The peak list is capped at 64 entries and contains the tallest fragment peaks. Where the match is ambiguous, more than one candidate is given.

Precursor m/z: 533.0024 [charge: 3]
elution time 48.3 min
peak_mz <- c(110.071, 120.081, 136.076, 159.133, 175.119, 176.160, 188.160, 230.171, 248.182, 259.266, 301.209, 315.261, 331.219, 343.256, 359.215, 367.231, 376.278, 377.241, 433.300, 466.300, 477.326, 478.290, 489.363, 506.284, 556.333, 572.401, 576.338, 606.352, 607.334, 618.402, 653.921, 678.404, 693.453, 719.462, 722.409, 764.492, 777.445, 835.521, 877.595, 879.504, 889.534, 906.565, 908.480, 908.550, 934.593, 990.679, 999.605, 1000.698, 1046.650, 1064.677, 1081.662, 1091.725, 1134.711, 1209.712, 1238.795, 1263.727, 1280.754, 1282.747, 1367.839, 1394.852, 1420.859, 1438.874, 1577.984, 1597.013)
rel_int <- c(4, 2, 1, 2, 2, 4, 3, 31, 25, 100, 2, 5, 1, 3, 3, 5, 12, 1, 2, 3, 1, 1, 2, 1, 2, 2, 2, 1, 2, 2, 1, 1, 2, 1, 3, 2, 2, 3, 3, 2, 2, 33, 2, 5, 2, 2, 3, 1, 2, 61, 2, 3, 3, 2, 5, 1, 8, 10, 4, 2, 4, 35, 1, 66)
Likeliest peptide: [+229.1629]-EFTLGSK[+229.1629]K[+229.1629] (very likely, 85%); something else (long shot, 15%)
Modifications: a TMT 6/10/11-plex tag on the N-terminus, a TMT 6/10/11-plex tag on K7 and a TMT 6/10/11-plex tag on K8
Formula: C65[13C]12H128N13[15N]3O19
Mass error: -0.1 ppm
Intensity explained: 26%
Bond coverage: 6 of 7
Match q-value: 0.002
Protein: Manganese-dependent inorganic pyrophosphatase (ppaC, P37487)
Precursor neutral mass: 1595.985 Da
Interpreted peaks: 376.28: y1 | 877.60: y4 | 990.68: y5 | 1091.73: y6 | 1238.80: y7 | 359.22: b1 | 506.28: b2 | 607.33: b3 | 777.45: b5 | 331.22: a1 | 478.29: a2 | 1597.01: precursor | 120.08: Imm-F | 230.17: whole tag

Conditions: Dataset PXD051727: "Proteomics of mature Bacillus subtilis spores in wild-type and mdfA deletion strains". Source species: Bacillus subtilis PY79. Sample conditions: strain: PY79; material: mature spores; extract: high pH reversed-phase peptide fraction; fraction: 7. The peptides come from proteins digested with trypsin. Instrument: Orbitrap Fusion.